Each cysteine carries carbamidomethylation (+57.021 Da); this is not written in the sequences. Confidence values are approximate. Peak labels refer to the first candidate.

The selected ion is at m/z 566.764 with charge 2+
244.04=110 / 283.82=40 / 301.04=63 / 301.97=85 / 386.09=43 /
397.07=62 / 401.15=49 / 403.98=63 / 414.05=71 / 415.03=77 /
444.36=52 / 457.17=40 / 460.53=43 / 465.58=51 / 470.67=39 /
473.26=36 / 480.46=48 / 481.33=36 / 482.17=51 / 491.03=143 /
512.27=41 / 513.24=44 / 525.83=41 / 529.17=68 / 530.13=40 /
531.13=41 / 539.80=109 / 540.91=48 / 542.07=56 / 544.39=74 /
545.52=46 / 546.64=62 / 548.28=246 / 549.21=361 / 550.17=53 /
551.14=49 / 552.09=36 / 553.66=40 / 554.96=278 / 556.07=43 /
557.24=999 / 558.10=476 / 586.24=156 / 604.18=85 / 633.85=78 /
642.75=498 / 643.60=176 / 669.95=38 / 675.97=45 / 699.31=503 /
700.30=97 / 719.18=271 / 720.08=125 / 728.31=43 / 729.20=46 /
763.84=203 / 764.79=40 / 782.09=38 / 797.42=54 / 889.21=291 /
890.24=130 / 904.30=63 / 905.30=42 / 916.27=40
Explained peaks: 403.98 y3 | 491.03 y4 | 604.18 y5 | 719.18 y6 | 889.21 y8 | 244.04 b2 | 301.04 b3 | 414.05 b4 | 529.17 b5 | 729.20 b7 | 586.24 y5-H2O | 283.82 b3-NH3 | 397.07 b4-NH3 | 720.08 y6 13C | 890.24 y8 13C
Suggested sequence: DQGLDLSNDR (0.99)
Theoretical neutral mass: 1131.5156 Da; Bond coverage: 6 of 9; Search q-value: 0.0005; Observed mass: 1131.513 Da; Order not fixed by the main ion series: D1-Q2, N8-R10

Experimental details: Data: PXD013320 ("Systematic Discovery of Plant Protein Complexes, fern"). Sample from Ceratopteris richardii. Recorded for this sample: run type: fraction series; material: frond extract; extract: native extract, size exclusion chromatography. Cleavage enzyme: trypsin. Spectrometer: Orbitrap Fusion. Fragments were measured at unit resolution, so match them within 0.5 m/z.